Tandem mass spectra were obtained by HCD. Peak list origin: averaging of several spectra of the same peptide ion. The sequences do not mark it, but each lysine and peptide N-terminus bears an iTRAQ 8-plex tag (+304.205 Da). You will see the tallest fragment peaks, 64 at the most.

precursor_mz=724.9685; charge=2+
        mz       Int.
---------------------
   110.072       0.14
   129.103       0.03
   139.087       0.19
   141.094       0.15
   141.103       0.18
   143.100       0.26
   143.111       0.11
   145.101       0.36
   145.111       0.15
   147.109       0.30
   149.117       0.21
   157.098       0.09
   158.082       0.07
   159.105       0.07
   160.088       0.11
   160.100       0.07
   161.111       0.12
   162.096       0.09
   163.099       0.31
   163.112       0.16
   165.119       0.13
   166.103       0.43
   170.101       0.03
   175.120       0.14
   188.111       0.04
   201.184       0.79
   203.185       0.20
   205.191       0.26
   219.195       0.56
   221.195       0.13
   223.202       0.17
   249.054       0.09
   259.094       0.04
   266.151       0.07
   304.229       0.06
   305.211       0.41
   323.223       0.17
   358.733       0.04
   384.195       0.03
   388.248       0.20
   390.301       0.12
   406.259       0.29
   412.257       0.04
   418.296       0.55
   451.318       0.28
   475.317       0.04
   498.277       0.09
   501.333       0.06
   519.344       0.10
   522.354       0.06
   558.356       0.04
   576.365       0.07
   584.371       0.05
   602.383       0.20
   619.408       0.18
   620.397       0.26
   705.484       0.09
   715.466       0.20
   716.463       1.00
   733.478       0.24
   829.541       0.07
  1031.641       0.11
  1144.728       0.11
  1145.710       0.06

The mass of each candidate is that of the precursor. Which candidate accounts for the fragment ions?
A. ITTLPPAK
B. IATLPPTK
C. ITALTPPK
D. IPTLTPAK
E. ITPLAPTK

Answer: A
b and y ions that find a matching peak: 11 for A, 3 for B, 4 for C, 5 for D and 4 for E.

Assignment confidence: confident
Fragment matches:
  266.151 int PPA
  305.211 whole tag
  358.733 y4^2
  390.301 a1
  418.296 b1
  451.318 y1
  501.333 b2-H2O
  519.344 b2
  522.354 y2
  602.383 b3-H2O
  619.408 y3
  620.397 b3
  705.484 a4
  715.466 b4-H2O
  716.463 y4
  733.478 b4
  829.541 y5
  1031.641 y7